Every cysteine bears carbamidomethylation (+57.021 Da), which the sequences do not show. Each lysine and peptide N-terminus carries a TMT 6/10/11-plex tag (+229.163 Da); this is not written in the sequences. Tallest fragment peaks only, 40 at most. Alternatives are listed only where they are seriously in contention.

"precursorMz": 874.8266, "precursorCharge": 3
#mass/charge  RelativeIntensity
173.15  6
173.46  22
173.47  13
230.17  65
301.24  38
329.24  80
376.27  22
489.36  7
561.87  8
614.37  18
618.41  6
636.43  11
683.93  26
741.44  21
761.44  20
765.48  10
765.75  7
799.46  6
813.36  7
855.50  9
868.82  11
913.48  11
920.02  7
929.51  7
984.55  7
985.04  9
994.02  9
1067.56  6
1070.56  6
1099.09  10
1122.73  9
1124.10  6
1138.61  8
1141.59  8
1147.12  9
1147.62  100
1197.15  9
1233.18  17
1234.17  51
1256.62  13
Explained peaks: y1 +K = 376.27, y2 +L = 489.36, y3 +F = 636.43, y4 +E = 765.48, y5 +K = 1122.73, y5 2+ = 561.87, y6 2+ +L = 618.41, y7 2+ +M = 683.93, y8 2+ +D = 741.44, y10 2+ +ID = 855.50, y11 2+ +E = 920.02, y12 2+ +E = 984.55, y14 2+ +TQ = 1099.09, y15 2+ +P = 1147.62, b1 +V = 329.24, b6 = 913.48, b8 +ID = 1141.59, b9 +D = 1256.62, b12 2+ +MLK = 929.51, b13 2+ +E = 994.02, b14 2+ +F = 1067.56, b15 2+ +L = 1124.10, y15-H2O 2+ = 1138.61, a1 = 301.24, parent-H2O 3+ = 868.82, tag ion = 230.17, y12 2+ isotope = 985.04
Top candidate: VPTQEEIDDMLKEFLK
Reliability: secure
Elemental formula: C110[13C]12H199N22[15N]3O35S; Calculated monoisotopic mass: 2621.4595 Da; Precursor mass error: -0.6 ppm; Share of listed intensity explained: 73%; Bond coverage: 13 of 15; Observed mass: 2621.458 Da

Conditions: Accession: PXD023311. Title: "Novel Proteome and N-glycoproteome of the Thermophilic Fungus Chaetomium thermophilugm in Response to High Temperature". The sample was prepared from Thermochaetoides thermophila. Sample conditions: strain: CGMCC 3.17990; material: mycelium; medium: CCM medium; time: 3 days growth; temperature: 30, 50 and 55 °C mixed in one TMT set; fraction: 4. Peptides were generated by digestion with trypsin. Note that the data were acquired on Q Exactive Plus with HCD fragmentation.